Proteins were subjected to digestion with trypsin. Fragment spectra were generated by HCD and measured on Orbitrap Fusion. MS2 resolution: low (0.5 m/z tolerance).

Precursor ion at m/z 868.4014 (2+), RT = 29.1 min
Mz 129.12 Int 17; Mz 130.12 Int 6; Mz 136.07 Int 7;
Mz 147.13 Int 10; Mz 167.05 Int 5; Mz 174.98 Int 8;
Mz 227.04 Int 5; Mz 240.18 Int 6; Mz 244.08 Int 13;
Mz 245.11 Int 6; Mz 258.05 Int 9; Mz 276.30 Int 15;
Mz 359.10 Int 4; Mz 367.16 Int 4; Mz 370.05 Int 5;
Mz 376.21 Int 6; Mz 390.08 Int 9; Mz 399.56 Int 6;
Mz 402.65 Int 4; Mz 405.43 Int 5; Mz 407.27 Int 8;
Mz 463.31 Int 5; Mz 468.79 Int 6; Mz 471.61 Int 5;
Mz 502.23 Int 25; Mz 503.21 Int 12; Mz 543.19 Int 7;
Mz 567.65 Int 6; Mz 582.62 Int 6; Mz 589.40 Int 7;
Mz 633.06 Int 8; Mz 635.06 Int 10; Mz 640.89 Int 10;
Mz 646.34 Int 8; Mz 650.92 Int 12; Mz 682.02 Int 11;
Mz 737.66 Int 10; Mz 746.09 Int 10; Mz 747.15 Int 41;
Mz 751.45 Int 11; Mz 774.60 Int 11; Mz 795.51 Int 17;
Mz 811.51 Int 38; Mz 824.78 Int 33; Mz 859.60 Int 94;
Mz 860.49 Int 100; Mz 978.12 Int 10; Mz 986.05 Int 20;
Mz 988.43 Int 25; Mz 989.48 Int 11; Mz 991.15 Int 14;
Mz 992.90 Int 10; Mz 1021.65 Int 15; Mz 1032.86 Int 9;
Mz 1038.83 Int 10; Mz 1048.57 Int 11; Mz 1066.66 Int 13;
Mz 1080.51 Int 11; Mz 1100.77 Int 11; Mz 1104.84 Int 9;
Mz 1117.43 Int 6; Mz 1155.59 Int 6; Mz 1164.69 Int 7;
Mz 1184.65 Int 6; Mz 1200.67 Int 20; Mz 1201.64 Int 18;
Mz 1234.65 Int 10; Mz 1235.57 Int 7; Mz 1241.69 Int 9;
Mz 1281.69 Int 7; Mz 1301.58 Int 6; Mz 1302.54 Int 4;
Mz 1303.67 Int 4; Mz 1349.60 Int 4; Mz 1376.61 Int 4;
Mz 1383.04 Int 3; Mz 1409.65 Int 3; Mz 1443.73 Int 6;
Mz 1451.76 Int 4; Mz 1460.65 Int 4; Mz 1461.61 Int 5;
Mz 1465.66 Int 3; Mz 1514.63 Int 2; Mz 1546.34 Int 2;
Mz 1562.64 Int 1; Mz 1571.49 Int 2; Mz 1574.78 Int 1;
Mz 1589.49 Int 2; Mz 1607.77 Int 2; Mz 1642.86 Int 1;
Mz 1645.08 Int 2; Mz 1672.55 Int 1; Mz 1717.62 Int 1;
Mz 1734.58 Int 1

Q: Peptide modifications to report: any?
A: No, there is none to report.

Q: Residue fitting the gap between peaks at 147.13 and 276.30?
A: That is a gap of 129.17, so it matches glutamate (E) (residue mass 129.04).

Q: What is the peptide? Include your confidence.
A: QDYEPVRSQMPEEK
Est. probability: 99%

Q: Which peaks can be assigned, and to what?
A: 129.12 y1-H2O+, 136.07 Imm-Y, 147.13 y1+, 227.04 b2-NH3+, 244.08 b2+, 258.05 y2-H2O+, 276.30 y2+, 390.08 b3-NH3+, 405.43 y3+, 407.27 b3+, 502.23 y4+, 633.06 b5+ or y5+, 747.15 y12++, 795.51 b13++ or y13-H2O++, 859.60 parent-H2O++, 1200.67 y10+, 1201.64 y10+ isotope, 1234.65 b10+, 1235.57 b10+ isotope, 1303.67 a11+, 1443.73 b12-NH3+, 1460.65 b12+, 1607.77 y13+

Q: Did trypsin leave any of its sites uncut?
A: 1 missed, following R7.

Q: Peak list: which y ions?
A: y1, y2, y3, y4, y10, y12 and y13.

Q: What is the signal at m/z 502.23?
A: The peak at m/z 502.23 comes from y4+, that is, the last 4 residues (PEEK), charge 1+.

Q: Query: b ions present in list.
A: b2, b3, b10 and b12.